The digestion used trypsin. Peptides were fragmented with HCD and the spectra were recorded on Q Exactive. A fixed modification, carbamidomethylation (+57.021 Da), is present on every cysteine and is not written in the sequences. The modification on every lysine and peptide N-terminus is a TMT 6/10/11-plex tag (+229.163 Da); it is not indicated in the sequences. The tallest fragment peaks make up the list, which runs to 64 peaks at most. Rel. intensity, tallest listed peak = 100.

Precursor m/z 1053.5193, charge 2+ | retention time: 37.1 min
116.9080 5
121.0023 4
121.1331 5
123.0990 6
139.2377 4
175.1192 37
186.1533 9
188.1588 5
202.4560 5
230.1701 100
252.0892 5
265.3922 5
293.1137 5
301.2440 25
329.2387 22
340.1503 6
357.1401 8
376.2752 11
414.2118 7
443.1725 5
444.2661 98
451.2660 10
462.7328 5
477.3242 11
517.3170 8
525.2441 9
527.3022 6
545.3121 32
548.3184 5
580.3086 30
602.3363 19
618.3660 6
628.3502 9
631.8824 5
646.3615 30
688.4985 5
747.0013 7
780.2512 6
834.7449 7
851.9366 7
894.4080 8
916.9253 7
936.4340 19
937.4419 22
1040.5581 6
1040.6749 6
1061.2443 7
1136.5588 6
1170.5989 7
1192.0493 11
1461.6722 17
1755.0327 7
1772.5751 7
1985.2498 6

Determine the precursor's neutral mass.
Neutral mass: 2105.024 Da; formula: (m/z − 1.00728) × 2.

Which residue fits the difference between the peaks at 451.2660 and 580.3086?
The gap comes to 129.0426. The residue that fits is glutamate (E), residue mass 129.0426.

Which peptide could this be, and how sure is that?
VDTTPGNQQPGSDEYLR
How sure: secure, 99%
Could also be: none

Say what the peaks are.
ion	m/z
y1	175.12
tag ion	230.17
int EY	293.11
a1	301.24
b1	329.24
int PGSD	357.14
b2	444.27
y3	451.27
a3	517.32
int PGNQQ	525.24
b3-H2O	527.30
b3	545.31
y4	580.31
a4	618.37
b4-H2O	628.35
b4	646.36
y8	936.43
y8 13C	937.44
b9	1170.60

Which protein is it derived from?
Spermatogenesis-associated protein 2 (Spata2, Q8K004), residues 21 to 37 (not unique: other genes encoding it, 1).

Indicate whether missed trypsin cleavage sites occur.
No, none.